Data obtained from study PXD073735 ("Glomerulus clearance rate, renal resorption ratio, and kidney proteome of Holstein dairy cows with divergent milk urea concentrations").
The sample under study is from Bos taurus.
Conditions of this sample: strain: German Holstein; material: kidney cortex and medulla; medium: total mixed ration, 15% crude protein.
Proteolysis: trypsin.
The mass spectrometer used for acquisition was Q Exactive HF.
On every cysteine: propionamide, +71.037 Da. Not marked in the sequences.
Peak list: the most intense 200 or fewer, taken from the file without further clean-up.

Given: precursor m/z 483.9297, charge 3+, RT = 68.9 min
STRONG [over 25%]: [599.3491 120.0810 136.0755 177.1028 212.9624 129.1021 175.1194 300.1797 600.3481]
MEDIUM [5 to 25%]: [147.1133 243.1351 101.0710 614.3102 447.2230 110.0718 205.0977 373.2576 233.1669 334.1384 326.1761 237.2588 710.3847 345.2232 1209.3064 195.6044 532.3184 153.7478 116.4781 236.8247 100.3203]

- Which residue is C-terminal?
  Arginine, i.e. R.

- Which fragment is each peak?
  175.1194 y1 +R; 373.2576 y3 +VV; 599.3491 y5 +PE; 300.1797 y5^2+; 205.0977 b2 +GF; 334.1384 b3 +E; 447.2230 b4 +L; 243.1351 y4-17^2+; 710.3847 y6-17; 177.1028 a2; 101.0710 imm. Q; 120.0810 imm. F; 136.0755 imm. Y; 600.3481 y5 iso1

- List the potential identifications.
  GFELLYQPEVVR
Confidence: firm, 99%

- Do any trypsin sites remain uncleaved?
  Count: 0.

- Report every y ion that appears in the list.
  y1, y3 and y5.

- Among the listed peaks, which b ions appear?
  b2, b3 and b4.